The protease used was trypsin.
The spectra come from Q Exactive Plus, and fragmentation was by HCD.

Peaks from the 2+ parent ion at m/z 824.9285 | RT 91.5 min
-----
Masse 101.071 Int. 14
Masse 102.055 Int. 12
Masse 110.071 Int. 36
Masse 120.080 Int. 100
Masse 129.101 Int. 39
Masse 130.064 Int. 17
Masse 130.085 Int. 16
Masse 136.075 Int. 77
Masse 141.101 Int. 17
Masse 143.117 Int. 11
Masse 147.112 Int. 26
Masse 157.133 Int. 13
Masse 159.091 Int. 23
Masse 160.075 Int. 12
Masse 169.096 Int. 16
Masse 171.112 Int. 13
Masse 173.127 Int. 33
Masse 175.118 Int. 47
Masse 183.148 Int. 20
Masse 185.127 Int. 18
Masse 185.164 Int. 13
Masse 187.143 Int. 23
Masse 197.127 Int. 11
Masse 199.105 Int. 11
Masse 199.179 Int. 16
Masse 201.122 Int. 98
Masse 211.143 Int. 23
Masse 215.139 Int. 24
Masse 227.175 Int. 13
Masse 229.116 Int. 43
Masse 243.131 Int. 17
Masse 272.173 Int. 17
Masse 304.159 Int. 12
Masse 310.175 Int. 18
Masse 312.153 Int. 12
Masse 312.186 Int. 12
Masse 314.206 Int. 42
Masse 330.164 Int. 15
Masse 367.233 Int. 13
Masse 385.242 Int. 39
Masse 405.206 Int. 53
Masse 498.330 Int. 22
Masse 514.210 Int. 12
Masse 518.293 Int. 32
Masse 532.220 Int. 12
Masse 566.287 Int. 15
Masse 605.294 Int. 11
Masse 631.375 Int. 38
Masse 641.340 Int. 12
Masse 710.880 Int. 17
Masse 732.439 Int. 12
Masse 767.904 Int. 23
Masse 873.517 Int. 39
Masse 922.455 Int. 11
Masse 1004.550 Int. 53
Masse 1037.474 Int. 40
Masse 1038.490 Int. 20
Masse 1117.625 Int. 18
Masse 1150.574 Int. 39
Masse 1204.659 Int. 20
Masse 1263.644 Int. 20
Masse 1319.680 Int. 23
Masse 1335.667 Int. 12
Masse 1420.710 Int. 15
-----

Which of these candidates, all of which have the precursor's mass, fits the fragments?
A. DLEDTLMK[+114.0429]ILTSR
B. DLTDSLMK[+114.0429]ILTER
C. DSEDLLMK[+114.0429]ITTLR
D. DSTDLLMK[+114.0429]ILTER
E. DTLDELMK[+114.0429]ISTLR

B; DLTDSLMK[+114.0429]ILTER. The b and y ion matches total 3 for A, 15 for B, 1 for C, 10 for D and 4 for E.

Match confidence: 99%
Peak identities: 102.055 [imm. E], 175.118 [y1], 201.122 [a2], 229.116 [b2], 304.159 [y2], 312.153 [b3-H2O], 330.164 [b3], 405.206 [y3], 514.210 [b5-H2O], 518.293 [y4], 532.220 [b5], 566.287 [b9²⁺], 631.375 [y5], 710.880 [y11²⁺], 873.517 [y6], 1004.550 [y7], 1117.625 [y8], 1204.659 [y9], 1319.680 [y10], 1420.710 [y11]